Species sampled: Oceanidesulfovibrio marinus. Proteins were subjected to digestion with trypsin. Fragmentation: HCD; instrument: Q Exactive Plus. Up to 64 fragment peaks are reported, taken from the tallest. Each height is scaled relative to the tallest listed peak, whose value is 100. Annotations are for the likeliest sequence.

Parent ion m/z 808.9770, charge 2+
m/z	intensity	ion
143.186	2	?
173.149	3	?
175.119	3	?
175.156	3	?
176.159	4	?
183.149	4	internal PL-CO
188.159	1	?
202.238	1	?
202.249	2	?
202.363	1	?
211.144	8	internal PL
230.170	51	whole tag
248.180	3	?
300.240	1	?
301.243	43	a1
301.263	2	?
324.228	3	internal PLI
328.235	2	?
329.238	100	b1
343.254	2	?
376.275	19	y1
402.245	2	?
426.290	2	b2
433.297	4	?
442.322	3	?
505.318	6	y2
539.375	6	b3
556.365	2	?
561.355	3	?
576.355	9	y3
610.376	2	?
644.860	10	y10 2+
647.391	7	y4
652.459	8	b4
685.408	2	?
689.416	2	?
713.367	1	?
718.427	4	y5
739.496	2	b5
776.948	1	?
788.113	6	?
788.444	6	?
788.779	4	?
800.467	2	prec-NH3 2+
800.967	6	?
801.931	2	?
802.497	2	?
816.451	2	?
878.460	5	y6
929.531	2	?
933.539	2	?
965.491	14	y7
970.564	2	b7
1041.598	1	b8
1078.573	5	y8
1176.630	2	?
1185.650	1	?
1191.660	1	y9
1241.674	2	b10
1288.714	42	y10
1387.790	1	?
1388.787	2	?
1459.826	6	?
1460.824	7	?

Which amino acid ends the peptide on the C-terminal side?
Lysine [K].

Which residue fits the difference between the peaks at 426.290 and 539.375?
Delta = 113.085; match: leucine or isoleucine (L/I) (residue mass 113.084).

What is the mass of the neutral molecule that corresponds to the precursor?
1615.939 Da = 2 × (m/z − 1.00728).

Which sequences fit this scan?
(tmt)-VPLISC(cam)AAAEK(tmt) - 0.99

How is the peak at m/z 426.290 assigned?
m/z 426.290 is identified as b2, representing the first 2 residues (VP), charge 1+.

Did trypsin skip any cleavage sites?
Zero missed sites.

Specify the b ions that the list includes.
b1, b2, b3, b4, b5, b7, b8 and b10.